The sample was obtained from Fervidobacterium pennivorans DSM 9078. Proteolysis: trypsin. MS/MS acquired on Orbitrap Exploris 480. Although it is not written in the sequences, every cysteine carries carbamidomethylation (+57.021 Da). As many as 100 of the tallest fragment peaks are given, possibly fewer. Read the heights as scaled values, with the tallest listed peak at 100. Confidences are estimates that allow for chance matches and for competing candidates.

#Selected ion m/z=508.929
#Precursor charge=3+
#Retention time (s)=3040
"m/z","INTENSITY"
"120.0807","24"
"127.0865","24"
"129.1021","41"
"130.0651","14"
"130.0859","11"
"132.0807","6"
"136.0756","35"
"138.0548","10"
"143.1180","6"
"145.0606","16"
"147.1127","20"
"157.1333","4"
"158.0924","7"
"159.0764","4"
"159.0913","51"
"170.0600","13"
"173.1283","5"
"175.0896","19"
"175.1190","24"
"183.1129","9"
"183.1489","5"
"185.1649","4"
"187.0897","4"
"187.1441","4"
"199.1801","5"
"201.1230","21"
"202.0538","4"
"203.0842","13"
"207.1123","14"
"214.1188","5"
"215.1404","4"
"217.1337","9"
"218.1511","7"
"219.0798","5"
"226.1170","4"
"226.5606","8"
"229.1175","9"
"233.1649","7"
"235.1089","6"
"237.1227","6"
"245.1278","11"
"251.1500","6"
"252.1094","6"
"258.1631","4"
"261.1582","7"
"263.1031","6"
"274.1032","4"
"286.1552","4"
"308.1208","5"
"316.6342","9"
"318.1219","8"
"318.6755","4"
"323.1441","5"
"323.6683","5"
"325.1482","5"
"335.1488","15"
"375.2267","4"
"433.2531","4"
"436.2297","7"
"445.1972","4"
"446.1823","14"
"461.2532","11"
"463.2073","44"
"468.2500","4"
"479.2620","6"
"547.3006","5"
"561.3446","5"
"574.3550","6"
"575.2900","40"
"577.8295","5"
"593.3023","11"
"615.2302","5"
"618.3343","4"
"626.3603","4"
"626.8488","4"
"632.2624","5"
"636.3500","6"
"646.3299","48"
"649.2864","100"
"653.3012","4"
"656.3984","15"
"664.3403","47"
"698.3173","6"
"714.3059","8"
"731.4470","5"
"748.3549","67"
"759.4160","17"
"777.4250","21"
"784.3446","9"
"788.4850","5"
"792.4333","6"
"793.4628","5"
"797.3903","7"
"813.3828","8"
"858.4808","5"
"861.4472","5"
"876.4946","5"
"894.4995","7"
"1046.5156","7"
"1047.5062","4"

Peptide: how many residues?
12 residues.

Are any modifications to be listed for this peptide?
None.

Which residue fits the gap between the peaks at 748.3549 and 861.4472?
The peaks are 113.0923 apart, matching leucine or isoleucine (L/I) with residue mass 113.0841.

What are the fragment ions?
175.1190 -> y1 +R, 335.1488 -> y2 +C, 463.2073 -> y3 +Q, 649.2864 -> y4 +W, 325.1482 -> y4^2, 748.3549 -> y5 +V, 861.4472 -> y6 +I, 1046.5156 -> y8 +NA, 229.1175 -> b2 +EV, 479.2620 -> b4 +LH, 593.3023 -> b5 +N, 664.3403 -> b6 +A, 777.4250 -> b7 +I, 876.4946 -> b8 +V, 158.0924 -> y1-NH3, 318.1219 -> y2-NH3, 445.1972 -> y3-H2O, 446.1823 -> y3-NH3, 632.2624 -> y4-NH3, 316.6342 -> y4-NH3^2, 461.2532 -> b4-H2O, 575.2900 -> b5-H2O, 646.3299 -> b6-H2O, 323.6683 -> b6-H2O^2, 759.4160 -> b7-H2O, 858.4808 -> b8-H2O, 201.1230 -> a2, 636.3500 -> a6, 251.1500 -> internal LH, 252.1094 -> internal HN, 286.1552 -> internal VW, 323.1441 -> internal HNA, 436.2297 -> internal LHNA, 159.0913 -> immonium W

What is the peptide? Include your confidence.
EVLHNAIVWQCR (prob. 0.99)

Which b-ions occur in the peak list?
b2, b4, b5, b6, b7 and b8.